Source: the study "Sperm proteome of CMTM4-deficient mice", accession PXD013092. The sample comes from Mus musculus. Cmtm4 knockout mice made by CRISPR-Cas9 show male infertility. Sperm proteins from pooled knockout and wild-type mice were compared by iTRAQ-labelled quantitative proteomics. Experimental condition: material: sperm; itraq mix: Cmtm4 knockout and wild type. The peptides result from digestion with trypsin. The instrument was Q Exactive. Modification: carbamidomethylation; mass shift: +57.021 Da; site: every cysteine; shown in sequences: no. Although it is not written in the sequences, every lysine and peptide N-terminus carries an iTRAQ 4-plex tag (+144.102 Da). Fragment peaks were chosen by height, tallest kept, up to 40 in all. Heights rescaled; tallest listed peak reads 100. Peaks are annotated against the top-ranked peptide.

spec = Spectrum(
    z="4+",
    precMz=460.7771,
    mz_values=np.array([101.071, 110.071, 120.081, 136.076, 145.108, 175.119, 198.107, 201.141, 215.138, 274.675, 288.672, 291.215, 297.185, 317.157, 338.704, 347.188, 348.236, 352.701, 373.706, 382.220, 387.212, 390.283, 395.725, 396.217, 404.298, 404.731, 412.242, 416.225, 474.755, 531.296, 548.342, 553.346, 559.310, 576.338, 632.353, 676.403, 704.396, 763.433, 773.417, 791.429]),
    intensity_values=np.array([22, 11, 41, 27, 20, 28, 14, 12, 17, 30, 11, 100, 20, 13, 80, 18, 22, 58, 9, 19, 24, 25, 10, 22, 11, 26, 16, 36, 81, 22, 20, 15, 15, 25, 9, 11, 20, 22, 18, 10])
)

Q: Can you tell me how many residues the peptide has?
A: 12 amino acid residues.

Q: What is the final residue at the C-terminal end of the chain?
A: Lysine, K.

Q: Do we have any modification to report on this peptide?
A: Nope.

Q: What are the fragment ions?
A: y1 = 291.22, b6^2+ = 474.76, imm(F) = 120.08, imm(Y) = 136.08, y2 = 390.28, b7^2+ = 531.30, whole tag = 145.11, y3 = 553.35, b2 = 317.16, int. DPFK = 632.35

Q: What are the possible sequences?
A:
#1 GDPFKDIILYVK - confident, 99%

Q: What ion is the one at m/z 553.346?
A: m/z 553.346 corresponds to y3, i.e. the last 3 residues (YVK), charge 1+.

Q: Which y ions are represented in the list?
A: y1, y2 and y3.